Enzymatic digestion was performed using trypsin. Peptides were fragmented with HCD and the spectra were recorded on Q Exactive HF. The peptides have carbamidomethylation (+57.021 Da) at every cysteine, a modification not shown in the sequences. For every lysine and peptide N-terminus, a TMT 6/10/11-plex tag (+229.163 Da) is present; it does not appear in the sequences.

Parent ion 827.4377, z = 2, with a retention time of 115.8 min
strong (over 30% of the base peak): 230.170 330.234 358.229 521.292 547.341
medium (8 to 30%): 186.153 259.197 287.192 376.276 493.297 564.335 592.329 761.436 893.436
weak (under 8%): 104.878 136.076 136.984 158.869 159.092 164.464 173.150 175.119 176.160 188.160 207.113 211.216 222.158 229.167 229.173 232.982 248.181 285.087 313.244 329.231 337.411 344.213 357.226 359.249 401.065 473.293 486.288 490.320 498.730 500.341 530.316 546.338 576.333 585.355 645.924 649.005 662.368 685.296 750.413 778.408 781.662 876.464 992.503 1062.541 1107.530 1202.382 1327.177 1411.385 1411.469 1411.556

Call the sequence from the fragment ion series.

In neutral form, the 2+ precursor at m/z 827.4377 has a mass of 1652.861 Da.

In the y series, reading runs from the C-terminus and begins at water plus a proton (19.018):
y1 376.276: +357.258 = K(+229.16)
y2 490.320: +114.044 = N
y3 547.341: +57.021 = G
y4 662.368: +115.027 = D
y5 761.436: +99.068 = V
y6 876.464: +115.028 = D
y7 1062.541: +186.077 = W
How far from the last y ion to MH+? 591.33 = a stretch of undetermined residues

The b series goes from the N-terminus, and its starting value is a proton (1.007):
b1 287.192: +286.185 = G with the terminal +229.16
b2 358.229: +71.037 = A
b3 521.292: +163.063 = Y
b4 592.329: +71.037 = A
b5 778.408: +186.079 = W
b6 893.436: +115.028 = D
b7 992.503: +99.067 = V
b8 1107.530: +115.027 = D
Whole peptide (MH+, less water) minus the last b ion: 528.33 = a stretch of undetermined residues

Peptide matched to the spectrum: GAYAWDVDGNK, computed mass 1652.856 Da.

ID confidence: 0.99
Peak identities:
| m/z | ion |
|---|---|
| 136.08 | Y immonium |
| 159.09 | W immonium |
| 230.17 | intact tag |
| 259.20 | a1 |
| 287.19 | b1 |
| 330.23 | a2 |
| 358.23 | b2 |
| 359.25 | y1-NH3 |
| 376.28 | y1 |
| 473.29 | y2-NH3 |
| 490.32 | y2 |
| 493.30 | a3 |
| 521.29 | b3 |
| 530.32 | y3-NH3 |
| 547.34 | y3 |
| 564.34 | a4 |
| 592.33 | b4 |
| 662.37 | y4 |
| 750.41 | a5 |
| 761.44 | y5 |
| 778.41 | b5 |
| 876.46 | y6 |
| 893.44 | b6 |
| 992.50 | b7 |
| 1062.54 | y7 |
| 1107.53 | b8 |